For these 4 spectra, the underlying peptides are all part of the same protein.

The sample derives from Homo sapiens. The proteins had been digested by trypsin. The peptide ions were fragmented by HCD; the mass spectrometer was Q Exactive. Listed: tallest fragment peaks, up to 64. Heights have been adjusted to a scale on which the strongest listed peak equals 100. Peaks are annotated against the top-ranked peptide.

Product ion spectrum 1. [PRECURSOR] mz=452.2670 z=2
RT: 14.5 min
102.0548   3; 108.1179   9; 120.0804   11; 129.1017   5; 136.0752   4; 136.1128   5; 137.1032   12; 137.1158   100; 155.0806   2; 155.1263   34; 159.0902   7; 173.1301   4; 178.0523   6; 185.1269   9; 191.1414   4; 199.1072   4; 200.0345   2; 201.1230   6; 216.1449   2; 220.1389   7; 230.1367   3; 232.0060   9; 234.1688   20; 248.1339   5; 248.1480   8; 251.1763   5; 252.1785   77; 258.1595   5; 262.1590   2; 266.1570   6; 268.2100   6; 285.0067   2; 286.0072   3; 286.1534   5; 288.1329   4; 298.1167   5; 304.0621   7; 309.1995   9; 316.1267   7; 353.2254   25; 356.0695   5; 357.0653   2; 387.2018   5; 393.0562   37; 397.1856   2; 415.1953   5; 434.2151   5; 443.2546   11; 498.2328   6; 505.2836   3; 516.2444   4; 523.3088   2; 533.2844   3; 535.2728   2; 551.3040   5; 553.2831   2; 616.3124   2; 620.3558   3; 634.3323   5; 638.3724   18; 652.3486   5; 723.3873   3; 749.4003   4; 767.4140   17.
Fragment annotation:
* 102.0548 = imm(E)
* 137.1158 = y1-H2O
* 155.1263 = y1
* 159.0902 = imm(W)
* 234.1688 = y2-H2O
* 248.1480 = b2-H2O
* 252.1785 = y2
* 266.1570 = b2
* 353.2254 = y3
* 387.2018 = WVT internal
* 397.1856 = EWV-H2O internal
* 415.1953 = EWV internal
* 443.2546 = p-H2O(2+)
* 516.2444 = EWVT internal
* 523.3088 = a4
* 551.3040 = b4
* 620.3558 = y5-H2O
* 638.3724 = y5
* 652.3486 = b5
* 749.4003 = b6
* 767.4140 = y6
Call: K[Label:13C(6)15N(2)]EWVTPK[Label:13C(6)15N(2)]
How sure: 99%

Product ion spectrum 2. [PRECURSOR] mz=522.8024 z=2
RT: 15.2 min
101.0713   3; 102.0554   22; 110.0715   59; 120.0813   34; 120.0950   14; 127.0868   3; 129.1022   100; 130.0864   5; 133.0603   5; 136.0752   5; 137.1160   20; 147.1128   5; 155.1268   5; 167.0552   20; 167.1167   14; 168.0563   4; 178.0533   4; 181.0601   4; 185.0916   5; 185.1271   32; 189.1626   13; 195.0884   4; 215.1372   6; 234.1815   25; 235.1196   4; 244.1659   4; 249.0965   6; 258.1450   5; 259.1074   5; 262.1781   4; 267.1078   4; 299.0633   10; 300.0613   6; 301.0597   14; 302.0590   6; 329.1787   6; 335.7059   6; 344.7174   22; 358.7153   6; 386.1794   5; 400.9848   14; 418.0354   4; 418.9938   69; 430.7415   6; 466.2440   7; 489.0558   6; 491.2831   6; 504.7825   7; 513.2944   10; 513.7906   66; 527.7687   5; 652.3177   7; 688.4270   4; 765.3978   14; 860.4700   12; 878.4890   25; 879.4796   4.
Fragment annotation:
* 110.0715 = imm(H)
* 167.1167 = y1-H2O
* 185.1271 = y1
* 329.1787 = y3
* 358.7153 = b5(2+)
* 430.7415 = b7(2+)
* 466.2440 = y4
* 513.7906 = p-H2O(2+)
* 652.3177 = y5
* 765.3978 = y6
* 860.4700 = b7
* 878.4890 = y7
Call: R[Label:13C(6)15N(4)]LLWHGSR[Label:13C(6)15N(4)]
How sure: 99%

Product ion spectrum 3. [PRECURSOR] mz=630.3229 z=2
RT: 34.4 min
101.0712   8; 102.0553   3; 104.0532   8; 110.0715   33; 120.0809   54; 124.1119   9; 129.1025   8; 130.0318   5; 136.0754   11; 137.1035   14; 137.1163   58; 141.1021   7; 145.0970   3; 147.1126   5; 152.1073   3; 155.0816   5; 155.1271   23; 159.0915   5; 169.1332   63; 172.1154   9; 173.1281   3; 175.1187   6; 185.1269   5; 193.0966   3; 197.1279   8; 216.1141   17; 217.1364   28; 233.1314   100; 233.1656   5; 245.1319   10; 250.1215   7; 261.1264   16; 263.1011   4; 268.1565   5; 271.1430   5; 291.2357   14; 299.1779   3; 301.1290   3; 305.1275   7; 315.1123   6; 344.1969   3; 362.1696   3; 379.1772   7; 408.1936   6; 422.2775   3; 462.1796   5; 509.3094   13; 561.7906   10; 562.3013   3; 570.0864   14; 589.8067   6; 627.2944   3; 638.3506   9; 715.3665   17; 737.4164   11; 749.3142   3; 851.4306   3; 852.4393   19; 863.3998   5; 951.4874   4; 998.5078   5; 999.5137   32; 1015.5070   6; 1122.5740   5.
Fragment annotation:
* 102.0553 = imm(E)
* 104.0532 = imm(M)
* 120.0809 = imm(F)
* 137.1163 = y1-H2O
* 155.1271 = y1
* 197.1279 = b2-CH4SO
* 233.1314 = a2
* 261.1264 = b2
* 291.2357 = y2
* 344.1969 = b3-CH4SO
* 362.1696 = FDV internal
* 408.1936 = b3
* 422.2775 = y3
* 509.3094 = y4
* 638.3506 = y5
* 737.4164 = y6
* 852.4393 = y7
* 999.5137 = y8
Call: M[Oxidation]IFDVESMK[Label:13C(6)15N(2)]K[Label:13C(6)15N(2)]
How sure: 99%

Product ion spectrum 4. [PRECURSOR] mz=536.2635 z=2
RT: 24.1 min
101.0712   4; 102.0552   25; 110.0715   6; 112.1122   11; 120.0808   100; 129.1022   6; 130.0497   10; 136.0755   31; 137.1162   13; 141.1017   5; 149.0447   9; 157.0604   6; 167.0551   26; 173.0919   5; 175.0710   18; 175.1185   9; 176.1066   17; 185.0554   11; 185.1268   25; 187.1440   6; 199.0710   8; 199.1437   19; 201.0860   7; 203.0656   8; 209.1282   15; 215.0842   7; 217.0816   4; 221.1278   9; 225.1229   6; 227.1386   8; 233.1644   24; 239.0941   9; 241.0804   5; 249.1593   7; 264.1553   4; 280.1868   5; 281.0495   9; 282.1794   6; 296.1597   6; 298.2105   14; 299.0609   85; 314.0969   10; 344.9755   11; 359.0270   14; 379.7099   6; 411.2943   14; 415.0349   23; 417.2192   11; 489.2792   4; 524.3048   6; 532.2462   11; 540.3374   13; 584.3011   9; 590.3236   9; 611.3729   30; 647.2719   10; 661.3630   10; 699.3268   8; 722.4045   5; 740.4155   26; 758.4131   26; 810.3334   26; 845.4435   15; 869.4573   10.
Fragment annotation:
* 102.0552 = imm(E)
* 175.0710 = a2
* 185.0554 = b2-H2O
* 185.1268 = y1
* 203.0656 = b2
* 298.2105 = y2
* 314.0969 = b3-H2O
* 411.2943 = y3
* 540.3374 = y4
* 611.3729 = y5
* 722.4045 = y6-H2O
* 740.4155 = y6
* 869.4573 = y7
Call: DSEEAEIIR[Label:13C(6)15N(4)]
How sure: 99%

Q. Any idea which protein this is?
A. Poly [ADP-ribose] polymerase 1 (PARP1, P09874).

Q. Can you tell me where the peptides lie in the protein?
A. KEWVTPK (331-337), MIFDVESMKK (675-684), DSEEAEIIR (807-815), RLLWHGSR (858-865).

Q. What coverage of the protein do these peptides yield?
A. Coverage by residue: 34 of 1014 (3%).